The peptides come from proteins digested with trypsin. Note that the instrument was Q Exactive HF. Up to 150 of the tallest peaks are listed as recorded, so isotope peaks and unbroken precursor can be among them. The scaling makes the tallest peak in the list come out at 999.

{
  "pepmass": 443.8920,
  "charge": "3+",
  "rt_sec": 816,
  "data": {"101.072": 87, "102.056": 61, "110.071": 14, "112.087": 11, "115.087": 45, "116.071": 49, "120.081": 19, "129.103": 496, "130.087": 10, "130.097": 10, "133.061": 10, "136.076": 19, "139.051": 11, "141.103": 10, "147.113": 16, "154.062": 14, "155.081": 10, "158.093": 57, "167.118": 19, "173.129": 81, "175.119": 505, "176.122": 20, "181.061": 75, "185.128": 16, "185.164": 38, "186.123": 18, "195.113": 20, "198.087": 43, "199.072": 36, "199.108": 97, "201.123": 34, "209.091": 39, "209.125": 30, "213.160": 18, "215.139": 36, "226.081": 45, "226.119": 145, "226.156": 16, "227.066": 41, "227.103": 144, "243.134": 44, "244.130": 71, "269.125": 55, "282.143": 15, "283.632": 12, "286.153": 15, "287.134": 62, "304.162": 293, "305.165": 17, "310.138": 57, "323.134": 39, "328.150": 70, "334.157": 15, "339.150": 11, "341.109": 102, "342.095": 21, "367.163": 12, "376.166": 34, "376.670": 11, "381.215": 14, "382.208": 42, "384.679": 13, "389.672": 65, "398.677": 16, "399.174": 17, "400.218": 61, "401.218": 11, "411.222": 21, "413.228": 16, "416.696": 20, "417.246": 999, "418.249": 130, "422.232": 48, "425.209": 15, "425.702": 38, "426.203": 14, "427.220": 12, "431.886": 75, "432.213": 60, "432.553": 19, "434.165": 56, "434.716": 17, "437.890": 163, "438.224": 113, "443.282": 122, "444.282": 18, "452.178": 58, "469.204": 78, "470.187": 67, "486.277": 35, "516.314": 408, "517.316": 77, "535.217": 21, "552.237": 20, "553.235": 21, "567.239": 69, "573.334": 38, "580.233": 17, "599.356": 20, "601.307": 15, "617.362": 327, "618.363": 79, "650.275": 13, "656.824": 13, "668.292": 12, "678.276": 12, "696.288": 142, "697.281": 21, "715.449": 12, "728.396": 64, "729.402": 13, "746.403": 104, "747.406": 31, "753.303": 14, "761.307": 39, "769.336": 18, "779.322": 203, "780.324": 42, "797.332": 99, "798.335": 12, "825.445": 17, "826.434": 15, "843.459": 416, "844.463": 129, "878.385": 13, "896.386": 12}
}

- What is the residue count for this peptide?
  The peptide is 11 residues long.

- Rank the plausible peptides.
  1. QDDKPETVLER, probability 99%

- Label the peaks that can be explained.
  m/z 101.072: a1
m/z 102.056: imm(E)
m/z 112.087: imm(R-NH3)
m/z 158.093: y1-NH3
m/z 173.129: internal-TV-CO
m/z 175.119: y1
m/z 176.122: y1 iso1
m/z 185.164: internal-VL-CO
m/z 199.108: internal-PE-CO
m/z 201.123: internal-TV
m/z 209.091: internal-PE-H2O
m/z 209.125: y3²⁺
m/z 213.160: internal-VL
m/z 215.139: internal-LE-CO
m/z 226.081: b2-H2O
m/z 226.156: internal-KP
m/z 227.066: b2-NH3
m/z 227.103: internal-PE
m/z 243.134: internal-LE
m/z 244.130: internal-DK
m/z 283.632: b5-H2O²⁺
m/z 286.153: y2-H2O
m/z 287.134: y2-NH3
m/z 304.162: y2
m/z 305.165: y2 iso1
m/z 310.138: internal-PET-H2O
m/z 328.150: internal-PET
m/z 341.109: b3-H2O
m/z 342.095: b3-NH3
m/z 398.677: b7-H2O²⁺
m/z 399.174: b7-NH3²⁺
m/z 400.218: y3-NH3
m/z 401.218: y3-NH3 iso1
m/z 413.228: y7-H2O²⁺
m/z 417.246: y3
m/z 418.249: y3 iso1
m/z 422.232: y7²⁺
m/z 427.220: internal-PETV
m/z 437.890: parent-H2O³⁺
m/z 438.224: parent-H2O³⁺ iso1
m/z 469.204: b4-H2O
m/z 470.187: b4-NH3
m/z 486.277: y8²⁺
m/z 516.314: y4
m/z 517.316: y4 iso1
m/z 567.239: b5-NH3
m/z 599.356: y5-H2O
m/z 601.307: y10²⁺
m/z 617.362: y5
m/z 618.363: y5 iso1
m/z 696.288: b6-NH3
m/z 728.396: y6-H2O
m/z 729.402: y6-H2O iso1
m/z 746.403: y6
m/z 747.406: y6 iso1
m/z 797.332: b7-NH3
m/z 798.335: b7-NH3 iso1
m/z 825.445: y7-H2O
m/z 826.434: y7-NH3
m/z 843.459: y7
m/z 844.463: y7 iso1

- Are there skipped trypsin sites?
  No.